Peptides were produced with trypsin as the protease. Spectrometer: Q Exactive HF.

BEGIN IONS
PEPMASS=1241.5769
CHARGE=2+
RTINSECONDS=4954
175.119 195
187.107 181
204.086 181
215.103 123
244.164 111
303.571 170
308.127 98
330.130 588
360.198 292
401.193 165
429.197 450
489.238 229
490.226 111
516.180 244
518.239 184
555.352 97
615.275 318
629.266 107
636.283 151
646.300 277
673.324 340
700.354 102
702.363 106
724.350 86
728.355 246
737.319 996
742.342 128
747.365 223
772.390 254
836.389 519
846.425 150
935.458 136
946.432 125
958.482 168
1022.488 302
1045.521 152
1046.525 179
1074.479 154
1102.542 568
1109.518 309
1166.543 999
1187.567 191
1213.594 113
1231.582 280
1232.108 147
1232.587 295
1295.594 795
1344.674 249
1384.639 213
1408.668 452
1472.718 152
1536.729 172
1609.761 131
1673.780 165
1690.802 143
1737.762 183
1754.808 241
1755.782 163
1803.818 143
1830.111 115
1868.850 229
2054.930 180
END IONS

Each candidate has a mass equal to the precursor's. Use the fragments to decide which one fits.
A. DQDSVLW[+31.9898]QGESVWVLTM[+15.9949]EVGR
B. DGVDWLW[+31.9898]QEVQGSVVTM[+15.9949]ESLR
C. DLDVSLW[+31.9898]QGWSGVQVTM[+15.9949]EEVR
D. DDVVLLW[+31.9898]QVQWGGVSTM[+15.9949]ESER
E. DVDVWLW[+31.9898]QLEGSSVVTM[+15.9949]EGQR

The peptide is DVDVWLW[+31.9898]QLEGSSVVTM[+15.9949]EGQR (E). In terms of matched b and y ions, the counts are 1 for A, 1 for B, 2 for C, 3 for D and 22 for E.

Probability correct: 90%
Fragment assignments: y11 at 1166.543; y6 at 737.319; y12 at 1295.594; b3 at 330.130; y11-CH4SO at 1102.542; y7 at 836.389; y13 at 1408.668; b4 at 429.197; y6-CH4SO at 673.324; b5 at 615.275; y10 at 1109.518; y9 at 1022.488; precursor-H2O 2+ at 1232.587; y3 at 360.198; y12-CH4SO at 1231.582; internal WLW[+31.9898]Q at 646.300; y7-CH4SO at 772.390; y13-CH4SO at 1344.674; b6 at 728.355; y15 at 1754.808; y4 at 489.238; y1 at 175.119; b9 at 1187.567; internal WLW[+31.9898] at 518.239; y15-NH3 at 1737.762; a2 at 187.107; y10-CH4SO M+1 at 1046.525; y14 at 1536.729; b8 at 1074.479; y10-CH4SO at 1045.521; y5 at 636.283; y15-CH4SO at 1690.802; y8 at 935.458; b7 at 946.432; b2 at 215.103